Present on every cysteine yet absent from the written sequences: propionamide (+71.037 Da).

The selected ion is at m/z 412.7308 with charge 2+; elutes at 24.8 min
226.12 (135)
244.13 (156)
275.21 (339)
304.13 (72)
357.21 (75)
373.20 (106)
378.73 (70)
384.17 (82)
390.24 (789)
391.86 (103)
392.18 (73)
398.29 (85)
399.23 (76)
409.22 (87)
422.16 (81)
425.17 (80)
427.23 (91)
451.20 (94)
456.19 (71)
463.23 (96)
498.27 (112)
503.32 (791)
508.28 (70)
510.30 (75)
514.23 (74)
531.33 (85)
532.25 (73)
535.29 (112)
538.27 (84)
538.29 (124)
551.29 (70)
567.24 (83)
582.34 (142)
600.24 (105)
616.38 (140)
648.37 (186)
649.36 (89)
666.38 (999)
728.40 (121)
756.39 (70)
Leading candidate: GTYIDKK
Probability: 95%
Molecular formula: C37H61N9O12; Precursor mass error: +3.7 ppm; Intensity explained: 57%; Backbone bonds with an ion: 4 of 6; Source protein: Small ribosomal subunit protein uS17 (RPS11, P62280); Species: Homo sapiens; Stretches of unproven order: G1-T2
Ion assignments: y5 = 666.38, y4 = 503.32, y3 = 390.24, y2 = 275.21, y5-H2O = 648.37, internal-DK = 244.13, y5-NH3 = 649.36, internal-IDK = 357.21, b5-H2O = 532.25, internal-YID = 392.18, b3-H2O = 304.13

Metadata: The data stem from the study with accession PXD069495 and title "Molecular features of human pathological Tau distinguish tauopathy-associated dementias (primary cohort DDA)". This one is from Homo sapiens. Experimental condition: material: cerebral cortex; clinical group: Alzheimer disease; extract: sarkosyl-insoluble fraction. Digestion protease: trypsin. Instrument = timsTOF Pro.